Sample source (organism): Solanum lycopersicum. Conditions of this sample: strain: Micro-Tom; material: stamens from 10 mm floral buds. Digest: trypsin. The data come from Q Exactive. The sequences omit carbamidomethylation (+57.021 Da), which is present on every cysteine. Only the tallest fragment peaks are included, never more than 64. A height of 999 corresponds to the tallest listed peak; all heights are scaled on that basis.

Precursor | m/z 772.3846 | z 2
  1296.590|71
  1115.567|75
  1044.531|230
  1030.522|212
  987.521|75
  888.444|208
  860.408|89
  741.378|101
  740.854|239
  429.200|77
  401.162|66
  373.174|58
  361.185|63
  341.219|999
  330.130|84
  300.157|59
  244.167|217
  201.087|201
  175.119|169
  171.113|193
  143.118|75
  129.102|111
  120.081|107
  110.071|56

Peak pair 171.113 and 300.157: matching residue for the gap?
It works out to 129.044, which fits glutamate (E) (residue mass 129.043).

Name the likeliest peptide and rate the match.
  VAEEAGVFGDEVPPK [99%]

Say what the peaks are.
  341.219 y3
  1044.531 y10
  244.167 y2
  888.444 y8
  201.087 AE internal
  171.113 b2
  129.102 y1-H2O
  120.081 immonium F
  741.378 y7
  860.408 b9
  330.130 AEE internal
  429.200 b4
  1115.567 y11
  143.118 a2
  987.521 y9
  361.185 GVFG internal
  300.157 b3

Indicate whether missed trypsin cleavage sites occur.
None.

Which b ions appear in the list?
b2, b3, b4 and b9.

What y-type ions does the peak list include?
y2, y3, y7, y8, y9, y10 and y11.

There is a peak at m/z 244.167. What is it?
The peak at m/z 244.167 is y2: the last 2 residues (PK), charge 1+.